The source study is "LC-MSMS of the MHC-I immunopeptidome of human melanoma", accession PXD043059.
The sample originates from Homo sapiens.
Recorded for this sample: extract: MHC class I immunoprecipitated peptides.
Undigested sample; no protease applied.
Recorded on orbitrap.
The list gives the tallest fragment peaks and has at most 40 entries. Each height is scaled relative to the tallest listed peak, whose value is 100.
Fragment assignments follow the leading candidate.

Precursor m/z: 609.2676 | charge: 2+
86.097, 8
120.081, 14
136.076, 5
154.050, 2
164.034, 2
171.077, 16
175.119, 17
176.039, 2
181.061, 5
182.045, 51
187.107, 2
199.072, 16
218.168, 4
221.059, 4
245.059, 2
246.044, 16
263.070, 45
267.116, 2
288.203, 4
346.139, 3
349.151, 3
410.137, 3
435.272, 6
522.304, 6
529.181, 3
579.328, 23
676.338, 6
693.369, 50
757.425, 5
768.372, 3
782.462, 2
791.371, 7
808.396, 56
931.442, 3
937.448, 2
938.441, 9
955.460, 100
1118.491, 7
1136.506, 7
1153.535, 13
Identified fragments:
* 86.097 = imm(L/I)
* 120.081 = imm(F)
* 175.119 = y1
* 199.072 = b2-CH4SO
* 245.059 = b2-H2O
* 263.070 = b2
* 288.203 = y2
* 346.139 = b3-CH4SO
* 410.137 = b3
* 435.272 = y3
* 522.304 = y4
* 579.328 = y5
* 676.338 = y6-NH3
* 693.369 = y6
* 791.371 = y7-NH3
* 808.396 = y7
* 937.448 = y8-H2O
* 938.441 = y8-NH3
* 955.460 = y8
Candidates:
- DM[+15.9949]FDNGSFLR	very high
Modified residues: oxidation on M2
Elemental formula: C52H76N14O18S
Matched intensity: 71%
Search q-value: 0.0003
Order not shown by the fragments: D1-M2